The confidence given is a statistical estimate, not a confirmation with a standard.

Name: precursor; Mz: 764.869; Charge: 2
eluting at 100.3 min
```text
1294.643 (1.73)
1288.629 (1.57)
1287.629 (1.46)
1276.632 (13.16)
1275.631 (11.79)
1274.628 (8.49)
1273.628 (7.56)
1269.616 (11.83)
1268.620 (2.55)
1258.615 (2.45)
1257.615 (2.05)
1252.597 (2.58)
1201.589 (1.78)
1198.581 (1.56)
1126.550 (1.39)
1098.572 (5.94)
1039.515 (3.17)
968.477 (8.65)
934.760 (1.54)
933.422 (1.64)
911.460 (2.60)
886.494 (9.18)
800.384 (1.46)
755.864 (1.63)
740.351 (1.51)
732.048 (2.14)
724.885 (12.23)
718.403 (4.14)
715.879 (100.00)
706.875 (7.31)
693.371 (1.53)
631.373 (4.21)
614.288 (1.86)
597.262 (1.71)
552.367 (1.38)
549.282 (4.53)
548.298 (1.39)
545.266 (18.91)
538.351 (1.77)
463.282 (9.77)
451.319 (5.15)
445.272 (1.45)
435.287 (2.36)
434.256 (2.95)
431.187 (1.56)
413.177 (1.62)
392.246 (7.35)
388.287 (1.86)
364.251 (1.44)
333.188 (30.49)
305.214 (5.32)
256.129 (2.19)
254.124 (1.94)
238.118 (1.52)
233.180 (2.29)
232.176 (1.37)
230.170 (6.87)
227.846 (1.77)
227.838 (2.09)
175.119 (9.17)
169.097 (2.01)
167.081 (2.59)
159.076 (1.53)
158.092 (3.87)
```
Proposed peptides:
* [TMTpro]-SAPASVS[Phospho]PDGTR	0.99
Elemental formula: C54[13C]7H103N16[15N]2O25P
Calculated mass: 1527.7255 Da
Bonds covered: 7 of 11
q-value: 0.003
Protein match: Dedicator of cytokinesis protein 4 (DOCK4, Q8N1I0)
Residues: 1614-1625
Fragment assignments:
| m/z | ion |
|---|---|
| 158.092 | y1-NH3 |
| 159.076 | int AS |
| 169.097 | int AP |
| 175.119 | y1 |
| 238.118 | int PAS-H2O |
| 256.129 | int PAS |
| 305.214 | tag ion |
| 333.188 | y3 |
| 364.251 | a1 |
| 392.246 | b1 |
| 431.187 | y4-NH3 |
| 435.287 | a2 |
| 445.272 | b2-H2O |
| 463.282 | b2 |
| 545.266 | y5 |
| 614.288 | y6-H3PO4 |
| 631.373 | b4 |
| 715.879 | p-H3PO4^2 |
| 718.403 | b5 |
| 755.864 | p-H2O^2 |
| 800.384 | y8-H3PO4 |
| 886.494 | b7-H3PO4 |
| 968.477 | y10-H3PO4 |
| 1039.515 | y11-H3PO4 |
| 1098.572 | b9-H3PO4 |

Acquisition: This sample is of Homo sapiens origin. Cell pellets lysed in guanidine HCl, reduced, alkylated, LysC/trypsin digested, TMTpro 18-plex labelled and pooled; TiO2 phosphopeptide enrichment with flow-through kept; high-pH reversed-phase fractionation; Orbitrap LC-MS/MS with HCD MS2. The sample: method: TMTpro 18-plex, Orbitrap HCD MS2. The digest was prepared with trypsin. Fragmentation was carried out by HCD.